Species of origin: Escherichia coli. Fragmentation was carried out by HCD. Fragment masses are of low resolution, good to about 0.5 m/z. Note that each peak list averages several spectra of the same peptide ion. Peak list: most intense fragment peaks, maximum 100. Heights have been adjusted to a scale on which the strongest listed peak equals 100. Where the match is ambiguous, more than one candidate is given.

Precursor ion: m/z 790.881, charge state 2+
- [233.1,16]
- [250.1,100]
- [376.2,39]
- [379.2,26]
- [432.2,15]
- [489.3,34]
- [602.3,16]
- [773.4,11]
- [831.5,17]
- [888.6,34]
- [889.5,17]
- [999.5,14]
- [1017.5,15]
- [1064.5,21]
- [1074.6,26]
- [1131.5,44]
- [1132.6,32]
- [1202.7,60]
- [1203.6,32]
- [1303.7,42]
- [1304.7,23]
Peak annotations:
y3 +NDK	376.2
y4 +I	489.3
y5 +L	602.3
y8 +GAT	831.5
y9 +G	888.6
y10 +E	1017.5
y11 +G	1074.6
y12 +G	1131.5
y13 +A	1202.7
y14 +T	1303.7
b3 +NYT	379.2
y10-H2O	999.5
b4-H2O	432.2
a2	250.1
a12	1064.5
y9 isotope	889.5
y12 isotope	1132.6
y13 isotope	1203.6
y14 isotope	1304.7
Best hit: NYTAGGEGGATLINDK
Estimated confidence: 0.99
PTMs: none | Formula: C66H105N19O26 | Matched intensity: 96% | Bonds covered: 10 of 15 | Taxon: Escherichia coli